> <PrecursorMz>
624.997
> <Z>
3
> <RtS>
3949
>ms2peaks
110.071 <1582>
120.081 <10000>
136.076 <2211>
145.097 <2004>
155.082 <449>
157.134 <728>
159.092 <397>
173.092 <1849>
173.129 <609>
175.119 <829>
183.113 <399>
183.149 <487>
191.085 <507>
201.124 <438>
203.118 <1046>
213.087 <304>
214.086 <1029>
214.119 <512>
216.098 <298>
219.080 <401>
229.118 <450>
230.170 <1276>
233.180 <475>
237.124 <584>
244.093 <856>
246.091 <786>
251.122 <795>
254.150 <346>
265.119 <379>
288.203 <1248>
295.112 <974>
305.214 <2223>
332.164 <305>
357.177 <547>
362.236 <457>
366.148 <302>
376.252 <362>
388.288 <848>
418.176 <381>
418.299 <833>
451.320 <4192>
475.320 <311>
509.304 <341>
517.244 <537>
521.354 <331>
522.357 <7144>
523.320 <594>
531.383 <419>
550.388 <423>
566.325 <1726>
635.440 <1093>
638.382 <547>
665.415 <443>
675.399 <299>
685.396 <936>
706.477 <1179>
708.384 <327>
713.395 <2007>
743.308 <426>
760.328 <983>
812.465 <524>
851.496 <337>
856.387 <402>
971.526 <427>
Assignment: TAMNVNEIFM(+15.99)AIAK(+304.21)
Match confidence: almost certain
Modified residues: oxidation on M10 and a TMTpro tag on K14 | Molecular formula: C76[13C]7H138N18[15N]2O24S2 | Calculated mass: 1871.9810 Da | Share of listed intensity explained: 58% | Backbone bonds with an ion: 8 of 13 | From protein: Ras-related protein Rab-5C (RAB5C, P51148) | Position in protein: 167-180 | Organism: Homo sapiens | Precursor neutral mass: 1871.969 Da
Explained peaks: 120.081 [imm. F], 145.097 [a2], 155.082 [b2-H2O], 173.092 [b2], 191.085 [internal M(+15.99)A-CO], 214.119 [internal NV], 216.098 [internal NE-CO], 219.080 [internal M(+15.99)A], 244.093 [internal NE], 246.091 [internal MN], 295.112 [internal FM(+15.99)], 305.214 [tag ion], 332.164 [internal M(+15.99)AI], 357.177 [internal NEI], 366.148 [internal FM(+15.99)A], 418.176 [b4], 451.320 [y1], 517.244 [b5], 522.357 [y2], 635.440 [y3], 706.477 [y4], 743.308 [b7-NH3], 760.328 [b7], 856.387 [b8-NH3]

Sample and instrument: The sample originates from Homo sapiens. Recorded for this sample: strain: LNCaP; material: nuclear lysate. Digested with trypsin. The measurements used Orbitrap Exploris 480 as the mass spectrometer and HCD for fragmentation.